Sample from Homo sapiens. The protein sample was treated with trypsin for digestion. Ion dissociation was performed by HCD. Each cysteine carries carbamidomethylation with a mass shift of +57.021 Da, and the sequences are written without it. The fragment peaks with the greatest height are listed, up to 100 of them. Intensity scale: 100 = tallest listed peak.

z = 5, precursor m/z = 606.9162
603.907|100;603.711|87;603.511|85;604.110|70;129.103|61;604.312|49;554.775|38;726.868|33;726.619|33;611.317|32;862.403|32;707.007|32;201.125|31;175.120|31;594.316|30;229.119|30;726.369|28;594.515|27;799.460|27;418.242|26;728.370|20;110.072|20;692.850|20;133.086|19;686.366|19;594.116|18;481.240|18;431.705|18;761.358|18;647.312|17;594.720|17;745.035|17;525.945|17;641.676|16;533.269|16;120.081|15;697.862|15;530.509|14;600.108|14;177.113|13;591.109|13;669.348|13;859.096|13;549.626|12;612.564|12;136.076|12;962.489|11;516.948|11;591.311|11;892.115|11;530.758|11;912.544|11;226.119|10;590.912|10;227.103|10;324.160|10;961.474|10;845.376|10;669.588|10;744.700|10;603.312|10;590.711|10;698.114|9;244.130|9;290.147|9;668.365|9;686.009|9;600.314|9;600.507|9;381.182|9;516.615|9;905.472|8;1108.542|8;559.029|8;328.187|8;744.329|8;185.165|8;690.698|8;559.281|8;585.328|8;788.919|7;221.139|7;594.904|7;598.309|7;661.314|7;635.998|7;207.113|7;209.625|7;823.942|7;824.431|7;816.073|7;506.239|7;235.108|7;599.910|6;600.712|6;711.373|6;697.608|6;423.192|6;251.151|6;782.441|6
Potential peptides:
- KDLVETLLHEM[Oxidation]IHAYLFVTNNDKDR (prob. 99%)
Chemical formula: C134H212N36O42S; Precursor error: +5.5 ppm; Intensity explained: 69%; Cleavages seen: 18 of 24; From protein: DNA-dependent metalloprotease SPRTN (SPRTN, Q9H040); Protein's organism: Homo sapiens; Residues whose order the peaks leave open: K1-D2, T6-L7, H9-H13
Peak labels:
y1	175.120
y2	290.147
y3	418.242
y3 2+	209.625
y4	533.269
y5	647.312
y5 2+	324.160
y6	761.358
y6 2+	381.182
y7	862.403
y7 2+	431.705
y8	961.474
y8 2+	481.240
y9	1108.542
y9 2+	554.775
y10 2+	611.317
y11 2+	692.850
y12 2+	728.370
y17 3+	707.007
y18 3+	744.700
y20 3+	816.073
y21 3+	859.096
y22 3+	892.115
b2	244.130
b5	585.328
b7	799.460
b8	912.544
b13 3+	525.945
b14 2+	823.942
b14 3+	549.626
b15 2+	905.472
b16 3+	641.676
b17 3+	690.698
y6-NH3	744.329
y7-NH3	845.376
y7-NH3 2+	423.192
b2-H2O	226.119
b2-NH3	227.103
b6-H2O	668.365
b6-NH3	669.348
b12-NH3 2+	711.373
precursor-CH4SO 5+	594.116
precursor-H2O 5+	603.312
precursor-NH3 5+	603.511
int. VT	201.125
int. AY-CO	207.113
int. DL	229.119
int. AY	235.108
int. LH	251.151
int. DLV	328.187
Imm-H	110.072
Imm-F	120.081
Imm-Y	136.076
precursor-CH4SO 5+ isotope	594.316
precursor-CH4SO 5+ 2nd isotope	594.515
precursor-CH4SO 5+ 3rd isotope	594.720
precursor-NH3 5+ isotope	603.711
precursor-NH3 5+ 2nd isotope	603.907
precursor-NH3 5+ 3rd isotope	604.110
y18 3+ isotope	745.035